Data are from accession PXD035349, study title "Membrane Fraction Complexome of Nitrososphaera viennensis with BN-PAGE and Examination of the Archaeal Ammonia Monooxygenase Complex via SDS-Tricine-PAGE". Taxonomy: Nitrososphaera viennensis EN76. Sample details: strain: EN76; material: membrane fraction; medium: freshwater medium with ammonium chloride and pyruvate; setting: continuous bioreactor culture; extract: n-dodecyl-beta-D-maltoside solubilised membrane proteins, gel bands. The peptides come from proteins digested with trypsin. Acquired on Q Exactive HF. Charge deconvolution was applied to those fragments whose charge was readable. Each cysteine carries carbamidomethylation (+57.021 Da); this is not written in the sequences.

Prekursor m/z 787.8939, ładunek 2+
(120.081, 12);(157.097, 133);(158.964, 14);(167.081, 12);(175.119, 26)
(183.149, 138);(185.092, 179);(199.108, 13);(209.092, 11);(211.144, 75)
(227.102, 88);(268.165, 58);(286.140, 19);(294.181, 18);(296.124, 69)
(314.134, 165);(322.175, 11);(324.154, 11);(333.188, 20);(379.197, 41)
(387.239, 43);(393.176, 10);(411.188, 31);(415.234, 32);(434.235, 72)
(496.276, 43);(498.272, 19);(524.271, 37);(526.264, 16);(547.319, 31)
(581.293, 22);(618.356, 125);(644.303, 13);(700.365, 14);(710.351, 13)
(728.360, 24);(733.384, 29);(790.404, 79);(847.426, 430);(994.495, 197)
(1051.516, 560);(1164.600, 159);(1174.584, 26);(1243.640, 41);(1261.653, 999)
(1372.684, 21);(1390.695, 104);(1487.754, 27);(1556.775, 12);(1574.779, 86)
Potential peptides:
1) SPEPLGFGGDAITSAR, 0.99
Elemental formula: C68H107N19O24
Calculated mass: 1573.7736 Da
From protein: Major facilitator superfamily transporter (NVIE_014470, A0A060HJI2)
Organism: Nitrososphaera viennensis
Neutral mass: 1573.773 Da
Assigned peaks: 120.081 = imm. F; 157.097 = a(2)+; 167.081 = b(2)-H2O+; 175.119 = y(1)+; 183.149 = int. PL-CO; 185.092 = b(2)+; 199.108 = int. PE-CO; 209.092 = int. PE-H2O; 211.144 = int. PL; 227.102 = int. PE; 268.165 = int. PLG; 286.140 = a(3)+; 296.124 = b(3)-H2O+; 314.134 = b(3)+; 324.154 = int. PEP; 333.188 = y(3)+; 393.176 = b(4)-H2O+; 411.188 = b(4)+; 415.234 = int. PLGF; 434.235 = y(4)+; 496.276 = a(5)+; 524.271 = b(5)+; 526.264 = y(11)++; 547.319 = y(5)+; 581.293 = b(6)+; 618.356 = y(6)+; 700.365 = a(7)+; 710.351 = b(7)-H2O+; 728.360 = b(7)+; 733.384 = y(7)+; 790.404 = y(8)+; 847.426 = y(9)+; 994.495 = y(10)+; 1051.516 = y(11)+; 1164.600 = y(12)+; 1243.640 = y(13)-H2O+; 1261.653 = y(13)+; 1372.684 = y(14)-H2O+; 1390.695 = y(14)+; 1487.754 = y(15)+; 1574.779 = p+